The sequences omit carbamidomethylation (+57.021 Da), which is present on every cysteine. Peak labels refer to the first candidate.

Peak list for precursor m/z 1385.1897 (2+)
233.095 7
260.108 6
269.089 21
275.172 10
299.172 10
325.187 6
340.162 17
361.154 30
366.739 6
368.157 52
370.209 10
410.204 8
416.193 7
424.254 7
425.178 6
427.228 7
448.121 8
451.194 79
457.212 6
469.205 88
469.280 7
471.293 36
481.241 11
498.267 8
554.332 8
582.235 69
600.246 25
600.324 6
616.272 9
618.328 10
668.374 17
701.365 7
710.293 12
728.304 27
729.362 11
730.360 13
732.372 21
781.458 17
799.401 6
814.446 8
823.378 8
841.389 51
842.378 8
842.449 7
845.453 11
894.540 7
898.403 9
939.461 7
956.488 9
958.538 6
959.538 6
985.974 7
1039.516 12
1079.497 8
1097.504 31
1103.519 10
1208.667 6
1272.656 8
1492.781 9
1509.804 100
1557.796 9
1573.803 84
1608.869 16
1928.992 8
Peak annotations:
- internal-TM, 233.095
- internal-MQ, 260.108
- b(3), 269.089
- y(3), 275.172
- internal-QIG, 299.172
- internal-AVPG, 325.187
- a(4), 340.162
- internal-TMQ, 361.154
- b(4), 368.157
- internal-IGQA, 370.209
- internal-PGFN, 416.193
- internal-QIGQ, 427.228
- b(5)-H2O, 451.194
- b(5), 469.205
- y(5), 471.293
- y(6)-CH4SO, 554.332
- b(6)-H2O, 582.235
- b(6), 600.246
- internal-PGFNEA, 616.272
- y(6), 618.328
- y(7)-CH4SO, 668.374
- y(13)-H2O^2, 701.365
- b(7)-H2O, 710.293
- b(7), 728.304
- y(14)-NH3^2, 730.360
- y(7), 732.372
- y(8)-CH4SO, 781.458
- b(8)-H2O, 823.378
- b(8), 841.389
- y(8), 845.453
- y(9)-CH4SO, 894.540
- b(9), 898.403
- y(19)-NH3^2, 956.488
- y(9), 958.538
- y(9) isotope, 959.538
- b(11)-H2O, 1079.497
- b(11), 1097.504
- y(12)-CH4SO, 1208.667
- y(12), 1272.656
- y(15)-CH4SO, 1509.804
- y(15), 1573.803
- y(16)-CH4SO, 1608.869
- y(19), 1928.992
Top candidate: ND[-18.0106]GVTMQIGQAVPGFNEALLNM[+15.9949]PVGAK [0.85]
Modified residues: dehydration on D2 and oxidation on M22
Calculated mass: 2768.3626 Da
Precursor mass error: +0.8 ppm
Share of listed intensity explained: 86%
Backbone bonds with an ion: 16 of 26
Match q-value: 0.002
Precursor neutral mass: 2768.365 Da
Stretches of unproven order: N1-G3, Q10-A11, P13-F15, N16-A18, P23-V24, G25-K27

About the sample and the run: Material from Prevotella intermedia ATCC 25611 = DSM 20706 was analysed. The sample: strain: ATCC 25611. Proteolytic enzyme: trypsin. Instrument of acquisition: Orbitrap Fusion Lumos.